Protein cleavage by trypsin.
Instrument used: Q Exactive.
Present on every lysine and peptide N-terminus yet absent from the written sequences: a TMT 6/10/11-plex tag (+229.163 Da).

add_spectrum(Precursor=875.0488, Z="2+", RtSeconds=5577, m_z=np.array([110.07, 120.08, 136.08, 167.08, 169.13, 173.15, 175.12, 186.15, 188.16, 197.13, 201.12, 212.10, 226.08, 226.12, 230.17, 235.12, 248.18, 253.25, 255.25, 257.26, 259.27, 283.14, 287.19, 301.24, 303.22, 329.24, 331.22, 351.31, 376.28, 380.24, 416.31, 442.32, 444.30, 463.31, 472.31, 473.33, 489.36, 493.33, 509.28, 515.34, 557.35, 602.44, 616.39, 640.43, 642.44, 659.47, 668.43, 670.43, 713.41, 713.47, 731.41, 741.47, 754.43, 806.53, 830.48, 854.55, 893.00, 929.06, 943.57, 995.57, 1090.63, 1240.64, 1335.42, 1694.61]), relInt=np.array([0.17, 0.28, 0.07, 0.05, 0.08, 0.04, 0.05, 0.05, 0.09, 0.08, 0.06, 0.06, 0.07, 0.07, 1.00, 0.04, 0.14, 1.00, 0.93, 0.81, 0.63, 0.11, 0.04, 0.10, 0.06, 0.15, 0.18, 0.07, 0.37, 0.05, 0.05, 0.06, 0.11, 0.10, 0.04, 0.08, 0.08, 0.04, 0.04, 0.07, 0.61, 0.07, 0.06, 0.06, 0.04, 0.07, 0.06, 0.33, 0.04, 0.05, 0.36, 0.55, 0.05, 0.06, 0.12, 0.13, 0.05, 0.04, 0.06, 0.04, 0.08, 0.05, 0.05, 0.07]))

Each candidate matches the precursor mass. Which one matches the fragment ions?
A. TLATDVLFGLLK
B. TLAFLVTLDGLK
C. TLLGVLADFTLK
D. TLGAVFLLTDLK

A: TLATDVLFGLLK. Matches among the b and y ions: 13 for A, 5 for B, 5 for C and 4 for D.

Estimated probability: 99%
Explained peaks:
120.08,imm. F
230.17,intact tag
303.22,a1
331.22,b1
376.28,y1
416.31,a2
444.30,b2
489.36,y2
515.34,b3
602.44,y3
616.39,b4
642.44,y4-NH3
659.47,y4
713.41,b5-H2O
731.41,b5
806.53,y5
830.48,b6
943.57,b7
1090.63,b8